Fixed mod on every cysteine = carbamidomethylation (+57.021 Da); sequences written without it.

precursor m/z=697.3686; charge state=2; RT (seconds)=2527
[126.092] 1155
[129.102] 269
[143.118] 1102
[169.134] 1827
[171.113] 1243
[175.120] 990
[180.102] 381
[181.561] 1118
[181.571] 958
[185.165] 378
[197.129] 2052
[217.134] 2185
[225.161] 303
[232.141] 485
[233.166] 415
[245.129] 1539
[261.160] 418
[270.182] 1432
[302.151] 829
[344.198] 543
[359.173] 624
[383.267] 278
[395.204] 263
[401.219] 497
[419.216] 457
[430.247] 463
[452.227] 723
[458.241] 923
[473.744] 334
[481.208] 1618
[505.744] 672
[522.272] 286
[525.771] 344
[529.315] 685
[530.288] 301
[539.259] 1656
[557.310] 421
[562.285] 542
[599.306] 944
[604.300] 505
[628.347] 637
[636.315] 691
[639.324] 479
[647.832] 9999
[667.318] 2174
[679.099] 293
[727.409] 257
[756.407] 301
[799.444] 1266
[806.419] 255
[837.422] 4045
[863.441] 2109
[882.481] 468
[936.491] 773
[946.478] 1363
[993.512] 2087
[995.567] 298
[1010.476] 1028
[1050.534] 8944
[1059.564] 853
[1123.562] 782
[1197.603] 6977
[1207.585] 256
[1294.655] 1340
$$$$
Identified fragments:
175.120  y1 +R
232.141  y2 +G
395.204  y3 +Y
452.227  y4 +G
539.259  y5 +S
667.318  y6 +Q
837.422  y7 +K(ac)
419.216  y7^2
936.491  y8 +V
993.512  y9 +G
1050.534  y10 +G
525.771  y10^2
1197.603  y11 +F
599.306  y11^2
1294.655  y12 +P
647.832  y12^2
197.129  b2 +VP
344.198  b3 +F
401.219  b4 +G
458.241  b5 +G
557.310  b6 +V
727.409  b7 +K(ac)
639.324  y12-NH3^2
169.134  a2
430.247  a5
529.315  a6
217.134  internal-PF-CO
245.129  internal-PF
270.182  internal-VK(ac)
302.151  internal-PFG
359.173  internal-PFGG
628.347  internal-PFGGVK(ac)
126.092  imm(K(ac)-NH3)
143.118  imm(K(ac))
Best match: VPFGGVK(ac)QSGYGR (confident)
Formula: C63H96N18O18; Mass error: +5.5 ppm; Matched intensity: 75%; Species: Saccharomyces cerevisiae

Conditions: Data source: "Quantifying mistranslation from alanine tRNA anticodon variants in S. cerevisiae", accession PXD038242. Material from Saccharomyces cerevisiae was analysed. Recorded for this sample: material: cells; medium: medium lacking leucine and uracil. Enzyme used for proteolysis: trypsin. Data were collected with HCD fragmentation on Orbitrap Eclipse.